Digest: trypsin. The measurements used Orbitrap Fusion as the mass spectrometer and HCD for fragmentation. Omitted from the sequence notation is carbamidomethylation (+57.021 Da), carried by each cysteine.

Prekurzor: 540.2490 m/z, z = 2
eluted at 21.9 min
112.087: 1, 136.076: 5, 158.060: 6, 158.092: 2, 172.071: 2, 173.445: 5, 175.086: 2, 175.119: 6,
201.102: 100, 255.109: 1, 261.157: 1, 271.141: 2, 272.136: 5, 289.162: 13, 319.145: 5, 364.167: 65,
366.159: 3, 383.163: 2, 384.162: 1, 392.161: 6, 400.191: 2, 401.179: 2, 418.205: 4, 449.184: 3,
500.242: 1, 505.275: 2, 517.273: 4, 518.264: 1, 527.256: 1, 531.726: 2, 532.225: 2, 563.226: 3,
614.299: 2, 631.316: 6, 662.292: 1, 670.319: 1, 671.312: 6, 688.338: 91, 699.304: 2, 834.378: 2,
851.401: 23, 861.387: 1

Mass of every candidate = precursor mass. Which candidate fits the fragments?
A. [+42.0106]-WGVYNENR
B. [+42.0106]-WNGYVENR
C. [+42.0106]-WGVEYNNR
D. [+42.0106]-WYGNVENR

D

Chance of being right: 90%
Peak labels:
- 112.087: imm(R-NH3)
- 136.076: imm(Y)
- 158.092: y1-NH3
- 172.071: int. GN
- 175.119: y1
- 201.102: a1
- 271.141: int. GNV
- 272.136: y2-NH3
- 289.162: y2
- 364.167: a2
- 392.161: b2
- 400.191: y3-H2O
- 401.179: y3-NH3
- 418.205: y3
- 449.184: b3
- 500.242: y4-NH3
- 517.273: y4
- 563.226: b4
- 631.316: y5
- 662.292: b5
- 671.312: y6-NH3
- 688.338: y6
- 834.378: y7-NH3
- 851.401: y7